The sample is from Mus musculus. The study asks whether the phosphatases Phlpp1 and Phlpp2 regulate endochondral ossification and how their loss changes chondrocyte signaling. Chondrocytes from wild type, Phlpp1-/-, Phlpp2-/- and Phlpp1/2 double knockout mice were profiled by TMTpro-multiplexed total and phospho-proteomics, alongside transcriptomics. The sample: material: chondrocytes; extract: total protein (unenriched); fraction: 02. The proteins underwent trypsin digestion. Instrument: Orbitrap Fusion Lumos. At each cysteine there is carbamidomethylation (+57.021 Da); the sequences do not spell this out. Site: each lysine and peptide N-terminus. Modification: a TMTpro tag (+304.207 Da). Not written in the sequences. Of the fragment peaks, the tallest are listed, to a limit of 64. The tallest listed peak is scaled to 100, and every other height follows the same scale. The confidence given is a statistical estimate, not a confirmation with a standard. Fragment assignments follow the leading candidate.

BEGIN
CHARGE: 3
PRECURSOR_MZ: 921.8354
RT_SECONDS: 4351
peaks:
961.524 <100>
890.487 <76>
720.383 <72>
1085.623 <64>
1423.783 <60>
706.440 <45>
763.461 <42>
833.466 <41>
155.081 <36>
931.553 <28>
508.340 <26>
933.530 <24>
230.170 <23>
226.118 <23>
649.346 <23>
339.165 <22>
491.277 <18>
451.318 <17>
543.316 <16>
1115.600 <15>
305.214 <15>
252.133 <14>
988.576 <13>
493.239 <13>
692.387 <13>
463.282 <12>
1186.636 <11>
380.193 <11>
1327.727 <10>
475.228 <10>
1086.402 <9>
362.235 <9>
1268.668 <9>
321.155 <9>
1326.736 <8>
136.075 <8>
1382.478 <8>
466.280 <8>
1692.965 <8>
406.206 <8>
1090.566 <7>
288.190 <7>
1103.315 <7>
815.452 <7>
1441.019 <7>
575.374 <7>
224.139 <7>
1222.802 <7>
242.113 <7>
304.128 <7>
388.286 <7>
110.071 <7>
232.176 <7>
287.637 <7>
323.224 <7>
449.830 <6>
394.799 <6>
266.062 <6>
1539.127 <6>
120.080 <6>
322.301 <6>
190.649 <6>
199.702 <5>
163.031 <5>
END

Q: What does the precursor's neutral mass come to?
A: Evaluating 3 × (m/z − 1.00728) gives 2762.484 Da.

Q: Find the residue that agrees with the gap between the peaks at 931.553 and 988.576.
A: The gap is 57.023, which matches glycine (G), residue mass 57.021.

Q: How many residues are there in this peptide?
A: It has 26 residues.

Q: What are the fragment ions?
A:
ion	m/z
y1 +K	451.32
y2 +G	508.34
y4 +PT	706.44
y5 +G	763.46
y7 +PA	931.55
y7++	466.28
y8 +G	988.58
y9 +P	1085.62
y9++	543.32
y12 +PGS	1326.74
y13 +P	1423.78
b1 +G	362.24
b2 +E	491.28
b4 +TG	649.35
b5 +A	720.38
b6 +L	833.47
b7 +G	890.49
b8 +A	961.52
b10 +PG	1115.60
b11 +A	1186.64
b6-H2O	815.45
a2	463.28
a5	692.39
a8	933.53
internal PG	155.08
internal GAP	226.12
internal PGS	242.11
internal PGP	252.13
internal PPGS	339.17
internal PGAPG	380.19
internal PGPPG	406.21
internal PGPPGS	493.24
intact tag	305.21

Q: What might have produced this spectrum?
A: GETGALGAPGAPGPPGSPGPAGPTGK, probability 99%

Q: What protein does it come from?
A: Collagen alpha-1(II) chain (Col2a1, P28481), residues 1059 to 1084.